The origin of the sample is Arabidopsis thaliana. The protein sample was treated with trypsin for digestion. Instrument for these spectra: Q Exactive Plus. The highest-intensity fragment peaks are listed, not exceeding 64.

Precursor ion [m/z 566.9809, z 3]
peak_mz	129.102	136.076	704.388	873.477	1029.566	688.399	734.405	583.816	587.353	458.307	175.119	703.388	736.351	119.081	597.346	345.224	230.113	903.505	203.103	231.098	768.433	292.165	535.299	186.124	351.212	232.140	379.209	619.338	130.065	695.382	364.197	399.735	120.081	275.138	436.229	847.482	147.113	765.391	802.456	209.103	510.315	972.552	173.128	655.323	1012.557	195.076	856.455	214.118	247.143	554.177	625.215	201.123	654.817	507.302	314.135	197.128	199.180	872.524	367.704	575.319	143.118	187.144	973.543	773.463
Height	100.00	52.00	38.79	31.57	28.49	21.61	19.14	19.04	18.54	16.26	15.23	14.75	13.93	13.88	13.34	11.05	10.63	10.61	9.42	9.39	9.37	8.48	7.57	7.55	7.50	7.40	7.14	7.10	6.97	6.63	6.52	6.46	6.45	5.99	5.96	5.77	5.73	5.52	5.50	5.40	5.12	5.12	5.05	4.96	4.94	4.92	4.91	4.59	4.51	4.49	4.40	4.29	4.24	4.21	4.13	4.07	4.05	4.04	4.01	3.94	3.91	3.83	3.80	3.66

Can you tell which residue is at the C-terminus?
It is arginine (R).

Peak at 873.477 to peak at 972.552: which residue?
Delta = 99.075; match: valine (V) (residue mass 99.068).

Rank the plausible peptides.
YKGIAHGVGQTEILGR
Probability correct: 99%

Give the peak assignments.
imm(Y) (136.076), y1 (175.119), internal-KG (186.124), internal-TE-CO (203.103), internal-AH (209.103), internal-GVG (214.118), internal-QT (230.113), internal-TE (231.098), y2 (232.140), b2-NH3 (275.138), b2 (292.165), y3 (345.224), b7^2 (364.197), internal-GIAH (379.209), y4 (458.307), y11^2 (583.816), y5 (587.353), y12^2 (619.338), y6 (688.399), y14-H2O^2 (695.382), y14^2 (704.388), b14^2 (734.405), y15^2 (768.433), y8-NH3 (856.455), y8 (873.477), y9 (972.552), y10 (1029.566)

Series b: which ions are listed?
b2, b7 and b14.